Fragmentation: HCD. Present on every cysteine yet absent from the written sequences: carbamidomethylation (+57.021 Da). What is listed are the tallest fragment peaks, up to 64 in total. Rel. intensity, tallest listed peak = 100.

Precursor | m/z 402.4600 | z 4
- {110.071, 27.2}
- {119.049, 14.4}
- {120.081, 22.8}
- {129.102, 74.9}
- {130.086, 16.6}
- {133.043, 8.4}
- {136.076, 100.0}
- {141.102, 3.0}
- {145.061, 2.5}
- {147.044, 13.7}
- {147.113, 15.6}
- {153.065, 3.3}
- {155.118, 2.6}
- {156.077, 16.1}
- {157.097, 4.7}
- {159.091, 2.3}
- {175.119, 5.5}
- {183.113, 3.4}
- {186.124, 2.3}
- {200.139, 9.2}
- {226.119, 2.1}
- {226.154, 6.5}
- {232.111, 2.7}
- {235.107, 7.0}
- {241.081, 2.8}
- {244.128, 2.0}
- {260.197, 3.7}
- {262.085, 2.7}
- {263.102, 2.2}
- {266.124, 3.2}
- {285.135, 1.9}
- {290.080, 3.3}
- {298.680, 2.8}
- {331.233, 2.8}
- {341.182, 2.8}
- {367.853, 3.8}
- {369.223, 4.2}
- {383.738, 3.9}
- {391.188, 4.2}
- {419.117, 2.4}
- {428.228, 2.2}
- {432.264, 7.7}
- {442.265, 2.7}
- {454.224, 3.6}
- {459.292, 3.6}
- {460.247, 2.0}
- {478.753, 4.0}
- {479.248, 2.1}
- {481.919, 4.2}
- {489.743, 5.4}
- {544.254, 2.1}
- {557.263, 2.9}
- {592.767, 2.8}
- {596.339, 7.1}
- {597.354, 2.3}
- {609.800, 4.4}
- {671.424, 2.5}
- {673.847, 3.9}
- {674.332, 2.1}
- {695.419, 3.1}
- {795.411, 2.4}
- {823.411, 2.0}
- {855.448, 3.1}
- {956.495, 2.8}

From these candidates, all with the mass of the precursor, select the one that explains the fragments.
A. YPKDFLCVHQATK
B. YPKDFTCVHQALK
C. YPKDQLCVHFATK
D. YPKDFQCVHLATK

Option: B; peptide: YPKDFTCVHQALK. Number of matched b and y ions: 6 for A, 13 for B, 4 for C and 6 for D.

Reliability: fairly high, 90%
Identified fragments: 110.071 immonium H, 120.081 immonium F, 129.102 y1-H2O, 130.086 y1-NH3, 133.043 immonium C(cam), 136.076 immonium Y, 147.113 y1, 226.154 internal PK, 235.107 internal DF-CO, 244.128 internal KD, 260.197 y2, 262.085 internal TC, 263.102 internal DF, 266.124 internal HQ, 298.680 y5 2+, 331.233 y3, 341.182 internal PKD, 428.228 y7 2+, 442.265 y4-NH3, 459.292 y4, 478.753 y8 2+, 481.919 y12 3+, 609.800 y10 2+, 673.847 y11 2+, 695.419 y6, 855.448 y7, 956.495 y8